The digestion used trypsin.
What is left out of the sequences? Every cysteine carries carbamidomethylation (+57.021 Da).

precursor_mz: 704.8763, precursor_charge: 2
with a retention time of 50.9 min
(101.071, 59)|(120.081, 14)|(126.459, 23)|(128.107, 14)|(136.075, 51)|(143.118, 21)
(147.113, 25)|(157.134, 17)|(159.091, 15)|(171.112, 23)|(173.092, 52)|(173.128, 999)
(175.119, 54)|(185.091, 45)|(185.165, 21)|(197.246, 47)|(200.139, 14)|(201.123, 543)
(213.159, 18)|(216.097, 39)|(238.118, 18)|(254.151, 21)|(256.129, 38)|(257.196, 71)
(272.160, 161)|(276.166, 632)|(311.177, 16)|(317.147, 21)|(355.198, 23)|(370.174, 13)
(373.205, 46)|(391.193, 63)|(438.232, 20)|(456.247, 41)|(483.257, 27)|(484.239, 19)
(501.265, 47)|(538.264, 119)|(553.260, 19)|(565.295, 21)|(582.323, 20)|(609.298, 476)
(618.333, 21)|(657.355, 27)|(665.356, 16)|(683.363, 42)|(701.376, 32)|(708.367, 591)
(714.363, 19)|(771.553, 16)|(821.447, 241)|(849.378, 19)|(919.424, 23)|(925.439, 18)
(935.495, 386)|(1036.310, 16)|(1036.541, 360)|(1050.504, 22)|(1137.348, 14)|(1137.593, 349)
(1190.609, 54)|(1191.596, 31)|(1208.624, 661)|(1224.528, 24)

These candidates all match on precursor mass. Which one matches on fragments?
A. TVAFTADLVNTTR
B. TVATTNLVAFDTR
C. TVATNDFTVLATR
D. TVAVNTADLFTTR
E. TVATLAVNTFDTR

B.

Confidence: 0.99
Peak assignments: 120.08 (imm F) | 143.12 (VA-CO internal) | 171.11 (VA internal) | 173.09 (AT internal) | 173.13 (a2) | 175.12 (y1) | 185.17 (LV-CO internal) | 201.12 (b2) | 213.16 (LV internal) | 216.10 (TN internal) | 254.15 (b3-H2O) | 272.16 (b3) | 276.17 (y2) | 317.15 (TTN internal) | 355.20 (b4-H2O) | 373.21 (b4) | 391.19 (y3) | 456.25 (b5-H2O) | 538.26 (y4) | 609.30 (y5) | 701.38 (b7) | 708.37 (y6) | 821.45 (y7) | 935.50 (y8) | 1036.54 (y9) | 1137.59 (y10) | 1190.61 (y11-H2O) | 1191.60 (y11-NH3) | 1208.62 (y11)